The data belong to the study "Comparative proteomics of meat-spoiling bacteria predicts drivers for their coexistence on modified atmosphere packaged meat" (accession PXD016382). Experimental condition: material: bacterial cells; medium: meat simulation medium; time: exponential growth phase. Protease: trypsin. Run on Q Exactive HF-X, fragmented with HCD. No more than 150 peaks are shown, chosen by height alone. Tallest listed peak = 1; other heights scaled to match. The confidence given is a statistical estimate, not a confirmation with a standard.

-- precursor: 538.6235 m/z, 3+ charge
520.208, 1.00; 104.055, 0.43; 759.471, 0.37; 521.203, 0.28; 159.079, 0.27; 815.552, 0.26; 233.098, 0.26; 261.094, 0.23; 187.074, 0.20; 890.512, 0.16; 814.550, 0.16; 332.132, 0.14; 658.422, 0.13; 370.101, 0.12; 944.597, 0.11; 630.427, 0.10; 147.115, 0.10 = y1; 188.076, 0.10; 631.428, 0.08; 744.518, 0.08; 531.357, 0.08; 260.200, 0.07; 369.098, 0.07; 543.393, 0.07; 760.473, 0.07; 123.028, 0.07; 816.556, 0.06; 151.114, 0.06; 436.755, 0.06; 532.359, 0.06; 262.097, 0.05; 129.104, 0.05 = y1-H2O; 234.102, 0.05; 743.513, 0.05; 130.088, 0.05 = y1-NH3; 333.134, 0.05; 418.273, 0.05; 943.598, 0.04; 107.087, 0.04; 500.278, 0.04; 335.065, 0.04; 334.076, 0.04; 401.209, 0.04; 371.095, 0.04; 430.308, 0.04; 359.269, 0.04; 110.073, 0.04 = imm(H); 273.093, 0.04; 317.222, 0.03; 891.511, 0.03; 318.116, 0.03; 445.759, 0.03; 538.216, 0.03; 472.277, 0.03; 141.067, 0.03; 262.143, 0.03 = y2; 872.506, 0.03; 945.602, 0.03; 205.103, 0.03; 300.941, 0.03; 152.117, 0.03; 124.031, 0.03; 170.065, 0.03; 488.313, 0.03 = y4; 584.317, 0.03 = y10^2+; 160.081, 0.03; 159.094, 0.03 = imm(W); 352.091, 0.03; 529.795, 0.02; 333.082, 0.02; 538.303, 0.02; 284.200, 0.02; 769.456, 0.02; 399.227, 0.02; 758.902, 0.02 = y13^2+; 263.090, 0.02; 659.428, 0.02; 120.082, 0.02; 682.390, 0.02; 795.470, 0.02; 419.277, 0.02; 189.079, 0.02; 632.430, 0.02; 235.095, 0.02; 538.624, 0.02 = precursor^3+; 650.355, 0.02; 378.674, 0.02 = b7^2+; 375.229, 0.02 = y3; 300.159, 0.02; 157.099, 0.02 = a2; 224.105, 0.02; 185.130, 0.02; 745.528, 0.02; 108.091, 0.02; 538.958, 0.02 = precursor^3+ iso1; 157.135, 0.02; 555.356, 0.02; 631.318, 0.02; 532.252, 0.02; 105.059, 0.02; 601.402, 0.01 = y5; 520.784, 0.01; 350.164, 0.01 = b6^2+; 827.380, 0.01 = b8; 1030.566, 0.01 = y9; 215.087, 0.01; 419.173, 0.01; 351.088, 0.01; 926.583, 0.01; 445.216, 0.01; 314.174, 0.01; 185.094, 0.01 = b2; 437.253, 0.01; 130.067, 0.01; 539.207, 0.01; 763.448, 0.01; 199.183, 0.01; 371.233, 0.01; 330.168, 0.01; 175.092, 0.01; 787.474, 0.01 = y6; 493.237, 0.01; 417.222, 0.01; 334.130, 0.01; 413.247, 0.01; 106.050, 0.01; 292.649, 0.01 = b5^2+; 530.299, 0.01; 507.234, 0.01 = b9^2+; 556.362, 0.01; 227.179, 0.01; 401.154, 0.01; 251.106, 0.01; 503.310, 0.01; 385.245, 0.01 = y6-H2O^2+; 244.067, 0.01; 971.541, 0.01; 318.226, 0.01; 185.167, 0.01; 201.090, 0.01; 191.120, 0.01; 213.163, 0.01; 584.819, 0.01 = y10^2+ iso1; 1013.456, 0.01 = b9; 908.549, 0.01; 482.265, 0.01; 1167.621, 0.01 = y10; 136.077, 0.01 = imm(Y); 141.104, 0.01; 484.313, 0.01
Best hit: PSYVHDGAWLLLDK, probability 0.90
Molecular formula: C76H112N18O21; Monoisotopic mass: 1612.8249 Da; Precursor mass error: +14.7 ppm; Explained intensity: 8%; Bonds covered: 12 of 13; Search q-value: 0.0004; Order not shown by the fragments: Y3-V4